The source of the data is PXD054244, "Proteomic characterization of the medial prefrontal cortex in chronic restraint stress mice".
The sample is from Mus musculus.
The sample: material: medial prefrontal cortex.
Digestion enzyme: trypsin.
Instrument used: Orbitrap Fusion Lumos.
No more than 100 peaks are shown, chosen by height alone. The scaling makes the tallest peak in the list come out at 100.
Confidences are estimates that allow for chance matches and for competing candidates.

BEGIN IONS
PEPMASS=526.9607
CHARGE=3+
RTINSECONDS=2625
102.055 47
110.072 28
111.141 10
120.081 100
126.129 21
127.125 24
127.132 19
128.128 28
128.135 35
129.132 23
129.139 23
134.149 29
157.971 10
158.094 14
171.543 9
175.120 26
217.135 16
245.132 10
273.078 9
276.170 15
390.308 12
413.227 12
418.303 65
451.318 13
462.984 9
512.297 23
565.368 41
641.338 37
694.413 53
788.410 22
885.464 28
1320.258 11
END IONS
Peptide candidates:
- [TMTpro]-LFEPFEVHTR (confident)
Mods: a TMTpro tag on the N-terminus
Formula: C68[13C]7H112N16[15N]2O19
Calculated mass: 1577.8527 Da
Error: +4.8 ppm
Cleavages seen: 9 of 9
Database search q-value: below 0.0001
Protein's organism: Mus musculus
Measured neutral mass: 1577.860 Da
Peaks accounted for: 102.06 (imm. E); 110.07 (imm. H); 120.08 (imm. F); 126.13 (reporter); 127.13 (reporter); 127.13 (reporter); 128.13 (reporter); 128.14 (reporter); 129.13 (reporter); 129.14 (reporter); 134.15 (reporter); 158.09 (y1-NH3); 175.12 (y1); 217.14 (int(PF-CO)); 245.13 (int(PF)); 276.17 (y2); 390.31 (a1); 413.23 (y3); 418.30 (b1); 512.30 (y4); 565.37 (b2); 641.34 (y5); 694.41 (b3); 788.41 (y6); 885.46 (y7)